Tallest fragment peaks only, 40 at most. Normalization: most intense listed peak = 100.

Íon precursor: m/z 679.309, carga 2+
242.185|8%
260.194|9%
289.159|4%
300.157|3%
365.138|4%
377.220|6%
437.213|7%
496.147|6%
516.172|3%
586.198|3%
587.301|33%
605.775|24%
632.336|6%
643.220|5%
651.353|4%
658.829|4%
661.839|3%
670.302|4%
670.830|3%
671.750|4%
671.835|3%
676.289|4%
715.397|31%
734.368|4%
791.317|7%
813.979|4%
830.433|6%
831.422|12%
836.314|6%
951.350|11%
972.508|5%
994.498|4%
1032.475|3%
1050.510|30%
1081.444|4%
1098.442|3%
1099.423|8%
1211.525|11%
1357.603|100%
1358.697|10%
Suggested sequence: FC[+57.0215]GYDKPDDIK (prob. 99%)
Mods: carbamidomethylation on C2
Formula: C60H88N14O20S
Matched intensity: 66%
Bond coverage: 7 of 10
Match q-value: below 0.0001
Observed mass: 1356.603 Da
Order taken from the database: G3-Y4, P7-D9
Matched peaks: y2 (260.194), y5 (587.301), y6 (715.397), y7 (830.433), y9 (1050.510), y10^2 (605.775), b5 (643.220), b9 (1098.442), b10 (1211.525), y2-H2O (242.185), parent-H2O^2 (670.302), parent (1357.603), int. C[+57.0215]GYD (496.147)

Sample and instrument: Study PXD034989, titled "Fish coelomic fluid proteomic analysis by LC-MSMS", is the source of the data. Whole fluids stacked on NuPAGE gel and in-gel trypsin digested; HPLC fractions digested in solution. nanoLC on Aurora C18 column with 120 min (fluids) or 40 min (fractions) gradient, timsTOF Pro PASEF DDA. Peptides were generated by digestion with trypsin. Analysis was carried out on timsTOF Pro.